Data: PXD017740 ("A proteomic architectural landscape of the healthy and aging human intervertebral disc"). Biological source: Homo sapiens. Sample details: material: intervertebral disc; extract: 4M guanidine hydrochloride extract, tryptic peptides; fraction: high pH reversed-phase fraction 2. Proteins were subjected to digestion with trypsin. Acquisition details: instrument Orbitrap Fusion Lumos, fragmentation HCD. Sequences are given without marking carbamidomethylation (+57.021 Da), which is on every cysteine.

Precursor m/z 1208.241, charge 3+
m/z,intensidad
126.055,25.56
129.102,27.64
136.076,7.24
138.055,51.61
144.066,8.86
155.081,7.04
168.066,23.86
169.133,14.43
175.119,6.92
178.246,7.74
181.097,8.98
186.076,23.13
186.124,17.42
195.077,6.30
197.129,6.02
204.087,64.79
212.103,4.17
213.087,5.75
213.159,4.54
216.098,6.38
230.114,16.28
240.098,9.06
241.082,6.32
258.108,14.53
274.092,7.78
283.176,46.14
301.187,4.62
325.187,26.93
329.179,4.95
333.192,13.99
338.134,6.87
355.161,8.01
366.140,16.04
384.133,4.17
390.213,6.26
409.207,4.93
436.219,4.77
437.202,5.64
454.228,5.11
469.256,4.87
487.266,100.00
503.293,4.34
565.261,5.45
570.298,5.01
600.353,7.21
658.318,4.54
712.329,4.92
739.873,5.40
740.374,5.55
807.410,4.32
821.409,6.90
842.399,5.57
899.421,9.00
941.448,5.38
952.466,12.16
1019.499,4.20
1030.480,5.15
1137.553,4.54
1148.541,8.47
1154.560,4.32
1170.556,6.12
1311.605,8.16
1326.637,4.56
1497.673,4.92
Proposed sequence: QEPVQFGEIGGHTQINYVQWYECGTTIPGKW
Match confidence: 90%
Molecular formula: C165H236N42O49S
Intensity explained: 43%
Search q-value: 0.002
Protein match: Target of Nesh-SH3 (ABI3BP, Q7Z7G0)
Location: 1038-1068
Neutral mass: 3621.701 Da
Assigned peaks: {"Imm-Y": 136.076, "a2": 230.114, "b2-18": 240.098, "b2-17": 241.082, "b2": 258.108, "internal PGK": 283.176, "internal PVQ": 325.187, "y2": 333.192, "b3-17": 338.134, "b3": 355.161, "y3": 390.213, "b4-18": 436.219, "b4-17": 437.202, "b4": 454.228, "y4-18": 469.256, "y4": 487.266, "b5-17": 565.261, "y5": 600.353, "internal PVQFGE": 658.318, "b6-17": 712.329, "b17-17^2+": 941.448, "y9": 1019.499, "y10": 1148.541, "y11": 1311.605, "y12": 1497.673}